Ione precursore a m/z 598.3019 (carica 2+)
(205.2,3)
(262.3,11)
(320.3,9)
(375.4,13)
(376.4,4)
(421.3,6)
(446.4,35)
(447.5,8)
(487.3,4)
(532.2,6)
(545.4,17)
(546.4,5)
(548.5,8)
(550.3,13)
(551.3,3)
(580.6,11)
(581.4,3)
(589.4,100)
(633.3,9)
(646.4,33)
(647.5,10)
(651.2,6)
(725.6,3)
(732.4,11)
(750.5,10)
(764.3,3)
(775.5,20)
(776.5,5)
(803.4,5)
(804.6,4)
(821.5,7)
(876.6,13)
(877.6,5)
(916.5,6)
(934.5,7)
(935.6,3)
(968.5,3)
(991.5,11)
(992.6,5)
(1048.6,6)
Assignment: FGDTETVALSR
ID confidence: very strong, 99%
Could also be: none in contention
PTMs: none
Molecular formula: C51H82N14O19
Monoisotopic mass: 1194.5881 Da
Intensity explained: 92%
Bond coverage: 9 of 10
Order not fixed by the main ion series: S10-R11
Marked peaks:
mz,ion
205.2,b2
262.3,y2
320.3,b3
375.4,y3
376.4,y3 13C
421.3,b4
446.4,y4
447.5,y4 13C
487.3,y9-H2O++
532.2,b5-H2O
545.4,y5
546.4,y5 13C
550.3,b5
551.3,b5 13C
589.4,precursor-H2O++
633.3,b6-H2O
646.4,y6
647.5,y6 13C
651.2,b6
732.4,b7-H2O
750.5,b7
775.5,y7
776.5,y7 13C
803.4,b8-H2O
821.5,b8
876.6,y8
877.6,y8 13C
916.5,b9-H2O
934.5,b9
935.6,b9 13C
991.5,y9
992.6,y9 13C
1048.6,y10

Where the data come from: The study's record names Bathymodiolus thermophilus and Bathymodiolus azoricus. Recorded for this sample: material: gill tissue. Digested with trypsin. Fragment m/z values are accurate only to about 0.5.